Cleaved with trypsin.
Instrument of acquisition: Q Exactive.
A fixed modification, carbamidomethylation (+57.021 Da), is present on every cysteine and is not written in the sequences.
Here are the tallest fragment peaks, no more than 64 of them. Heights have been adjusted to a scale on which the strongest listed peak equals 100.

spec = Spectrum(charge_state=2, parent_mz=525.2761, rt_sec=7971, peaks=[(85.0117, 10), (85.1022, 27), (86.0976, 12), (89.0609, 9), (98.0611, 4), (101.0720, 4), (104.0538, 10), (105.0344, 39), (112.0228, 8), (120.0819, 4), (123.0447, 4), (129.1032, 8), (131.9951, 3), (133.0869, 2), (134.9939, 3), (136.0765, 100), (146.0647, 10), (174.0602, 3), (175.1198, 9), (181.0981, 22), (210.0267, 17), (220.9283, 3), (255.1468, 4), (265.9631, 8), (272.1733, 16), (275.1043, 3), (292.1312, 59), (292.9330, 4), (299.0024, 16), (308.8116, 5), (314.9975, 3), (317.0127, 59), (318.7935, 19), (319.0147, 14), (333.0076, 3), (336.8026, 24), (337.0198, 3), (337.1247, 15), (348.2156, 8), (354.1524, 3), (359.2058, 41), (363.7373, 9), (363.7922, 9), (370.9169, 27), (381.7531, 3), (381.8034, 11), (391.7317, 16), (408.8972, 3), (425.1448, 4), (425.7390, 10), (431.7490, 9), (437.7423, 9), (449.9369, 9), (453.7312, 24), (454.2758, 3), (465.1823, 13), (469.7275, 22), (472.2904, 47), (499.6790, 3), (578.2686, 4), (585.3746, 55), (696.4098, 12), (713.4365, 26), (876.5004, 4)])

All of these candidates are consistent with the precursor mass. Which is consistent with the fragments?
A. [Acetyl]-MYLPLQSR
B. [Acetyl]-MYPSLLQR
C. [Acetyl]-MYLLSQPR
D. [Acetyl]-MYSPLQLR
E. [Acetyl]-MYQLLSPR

E
Ion types: b and y; matched: 5 for A, 5 for B, 6 for C, 5 for D and 11 for E.

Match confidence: 0.99
Ions assigned:
- 175.1198: y1
- 272.1733: y2
- 359.2058: y3
- 472.2904: y4
- 585.3746: y5
- 713.4365: y6
- 876.5004: y7
- 174.0602: b1
- 337.1247: b2
- 465.1823: b3
- 578.2686: b4
- 255.1468: y2-NH3
- 454.2758: y4-H2O
- 696.4098: y6-NH3
- 348.2156: y6-H2O++
- 146.0647: a1
- 292.1312: internal YQ
- 86.0976: imm L/I
- 101.0720: imm Q
- 104.0538: imm M
- 136.0765: imm Y